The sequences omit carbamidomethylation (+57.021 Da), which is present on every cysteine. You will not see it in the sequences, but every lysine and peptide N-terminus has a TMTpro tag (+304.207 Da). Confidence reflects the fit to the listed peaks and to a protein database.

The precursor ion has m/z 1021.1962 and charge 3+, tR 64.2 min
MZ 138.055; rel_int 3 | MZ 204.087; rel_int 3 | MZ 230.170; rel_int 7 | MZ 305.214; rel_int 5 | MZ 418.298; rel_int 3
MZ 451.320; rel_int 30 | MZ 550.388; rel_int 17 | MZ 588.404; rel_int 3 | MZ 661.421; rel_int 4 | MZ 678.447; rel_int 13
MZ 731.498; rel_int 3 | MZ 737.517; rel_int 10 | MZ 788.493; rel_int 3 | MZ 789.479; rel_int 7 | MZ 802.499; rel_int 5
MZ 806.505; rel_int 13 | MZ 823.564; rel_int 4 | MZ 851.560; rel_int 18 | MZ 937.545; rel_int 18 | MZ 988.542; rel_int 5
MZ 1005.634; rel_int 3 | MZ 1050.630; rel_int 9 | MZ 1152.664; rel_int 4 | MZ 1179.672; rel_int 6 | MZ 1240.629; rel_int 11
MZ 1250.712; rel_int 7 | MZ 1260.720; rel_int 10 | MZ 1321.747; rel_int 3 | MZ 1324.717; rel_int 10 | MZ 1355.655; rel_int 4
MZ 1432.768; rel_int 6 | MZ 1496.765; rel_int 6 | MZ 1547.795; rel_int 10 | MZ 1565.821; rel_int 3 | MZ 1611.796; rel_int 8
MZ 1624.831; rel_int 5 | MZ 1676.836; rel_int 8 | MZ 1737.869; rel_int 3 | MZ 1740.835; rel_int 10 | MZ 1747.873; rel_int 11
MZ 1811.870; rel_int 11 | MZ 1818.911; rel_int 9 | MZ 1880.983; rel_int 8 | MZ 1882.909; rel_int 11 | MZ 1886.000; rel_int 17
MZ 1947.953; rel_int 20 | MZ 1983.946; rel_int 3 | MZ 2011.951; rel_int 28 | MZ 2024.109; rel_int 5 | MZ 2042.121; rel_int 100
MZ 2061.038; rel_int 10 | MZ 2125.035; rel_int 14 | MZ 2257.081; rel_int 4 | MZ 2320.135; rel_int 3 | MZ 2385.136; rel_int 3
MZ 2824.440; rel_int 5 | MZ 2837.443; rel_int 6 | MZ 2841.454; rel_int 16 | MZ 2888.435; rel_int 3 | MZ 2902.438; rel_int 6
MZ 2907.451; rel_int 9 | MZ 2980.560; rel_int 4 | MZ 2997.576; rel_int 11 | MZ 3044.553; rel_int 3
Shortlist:
1) KNPGM[+15.9949]GN[+0.9840]GDDEAAELMQQVK [0.85]
2) KNP[+15.9949]GMGN[+0.9840]GDDEAAELMQQVK [0.10]
Calculated monoisotopic mass: 3060.5678 Da
Precursor mass error: -0.3 ppm
Cleavages seen: 16 of 19
Protein: Microtubule-associated protein RP/EB family member 1 (Mapre1, Q66HR2)
Position in protein: 182-201
Organism: Rattus norvegicus
Order not shown by the fragments: P3-G4, G6-N7, G8-D9
Peak labels (top candidate): 451.320 y1; 550.388 y2; 678.447 y3; 806.505 y4; 937.545 y5; 1050.630 y6; 1179.672 y7; 1250.712 y8; 1321.747 y9; 1565.821 y11; 1737.869 y13; 737.517 b1; 851.560 b2; 1005.634 b4; 1152.664 b5; 1324.717 b7; 1496.765 b9; 1611.796 b10; 1740.835 b11; 1811.870 b12; 1882.909 b13; 2011.951 b14; 2125.035 b15; 661.421 y3-NH3; 788.493 y4-H2O; 789.479 y4-NH3; 1432.768 y10-H2O; 1547.795 y11-H2O; 1260.720 b7-CH4SO; 1676.836 b11-CH4SO; 1747.873 b12-CH4SO; 1818.911 b13-CH4SO; 1947.953 b14-CH4SO; 2061.038 b15-CH4SO; 2320.135 b17-CH4SO; 823.564 a2; 1983.946 a14; 305.214 intact tag

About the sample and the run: The analysed material came from Rattus norvegicus. Enzymatic digestion was performed using trypsin. Acquisition was done on Q Exactive HF.